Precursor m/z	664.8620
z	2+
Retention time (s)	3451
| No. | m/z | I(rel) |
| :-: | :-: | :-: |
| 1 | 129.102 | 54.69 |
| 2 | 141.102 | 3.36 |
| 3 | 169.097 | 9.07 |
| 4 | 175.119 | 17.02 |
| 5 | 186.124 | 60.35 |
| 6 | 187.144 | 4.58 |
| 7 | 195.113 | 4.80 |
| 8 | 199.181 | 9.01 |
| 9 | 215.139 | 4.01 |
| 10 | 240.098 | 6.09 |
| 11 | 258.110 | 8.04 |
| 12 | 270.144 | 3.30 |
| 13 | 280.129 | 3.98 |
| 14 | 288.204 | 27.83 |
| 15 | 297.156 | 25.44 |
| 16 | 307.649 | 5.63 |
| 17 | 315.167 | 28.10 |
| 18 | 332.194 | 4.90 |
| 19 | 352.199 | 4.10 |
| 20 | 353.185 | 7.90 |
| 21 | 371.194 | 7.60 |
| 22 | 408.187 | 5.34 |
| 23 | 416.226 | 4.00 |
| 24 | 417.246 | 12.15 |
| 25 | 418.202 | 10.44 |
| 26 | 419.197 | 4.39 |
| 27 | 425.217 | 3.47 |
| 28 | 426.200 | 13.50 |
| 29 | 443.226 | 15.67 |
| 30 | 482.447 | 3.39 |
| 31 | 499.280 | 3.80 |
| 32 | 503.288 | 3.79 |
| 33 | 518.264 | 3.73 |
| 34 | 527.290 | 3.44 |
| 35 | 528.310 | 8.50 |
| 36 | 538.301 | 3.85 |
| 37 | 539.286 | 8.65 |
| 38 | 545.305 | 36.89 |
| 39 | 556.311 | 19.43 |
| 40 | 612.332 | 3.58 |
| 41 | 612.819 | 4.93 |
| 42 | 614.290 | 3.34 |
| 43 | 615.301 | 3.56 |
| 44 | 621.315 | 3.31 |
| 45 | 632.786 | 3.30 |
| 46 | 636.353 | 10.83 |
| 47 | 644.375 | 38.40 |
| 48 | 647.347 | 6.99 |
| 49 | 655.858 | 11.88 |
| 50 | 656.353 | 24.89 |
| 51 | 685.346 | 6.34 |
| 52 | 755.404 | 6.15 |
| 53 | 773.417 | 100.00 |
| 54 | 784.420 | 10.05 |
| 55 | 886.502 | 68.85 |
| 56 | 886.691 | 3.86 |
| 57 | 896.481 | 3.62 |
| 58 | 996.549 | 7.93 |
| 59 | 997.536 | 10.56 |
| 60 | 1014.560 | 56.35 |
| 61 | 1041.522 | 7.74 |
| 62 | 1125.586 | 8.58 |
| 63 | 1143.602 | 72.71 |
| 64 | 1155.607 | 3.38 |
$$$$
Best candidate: GKEQIEVQELR
Estimated confidence: almost certain, 99%
Modified residues: none; Elemental formula: C56H97N17O20; Theoretical neutral mass: 1327.7096 Da; Precursor mass error: -0.1 ppm; Cleavages seen: 10 of 10; Protein match: Elongation factor G (ABID13_001107, A0A3E2VL23); Protein positions: 359-369; Measured neutral mass: 1327.709 Da; Order taken from the database: none
Peak annotations:
  169.097 b2-NH3
  175.119 y1
  186.124 b2
  240.098 internal-EQ-H2O
  258.110 internal-EQ
  270.144 b5-NH3(2+)
  288.204 y2
  297.156 b3-H2O
  315.167 b3
  353.185 internal-EQI-H2O
  371.194 internal-EQI
  417.246 y3
  425.217 b4-H2O
  426.200 b4-NH3
  443.226 b4
  527.290 y4-H2O
  538.301 b5-H2O
  539.286 b5-NH3
  545.305 y4
  556.311 b5
  636.353 y10(2+)
  644.375 y5
  655.858 parent-H2O(2+)
  656.353 parent-NH3(2+)
  685.346 b6
  755.404 y6-H2O
  773.417 y6
  784.420 b7
  886.502 y7
  996.549 y8-H2O
  997.536 y8-NH3
  1014.560 y8
  1041.522 b9
  1125.586 y9-H2O
  1143.602 y9

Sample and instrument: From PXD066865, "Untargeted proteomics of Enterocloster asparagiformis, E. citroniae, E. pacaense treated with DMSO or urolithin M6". Sample conditions: material: cell lysate; treatment: vehicle (DMSO); time: 4 h. Proteins were proteolysed with trypsin. Analysis was carried out on Orbitrap Fusion.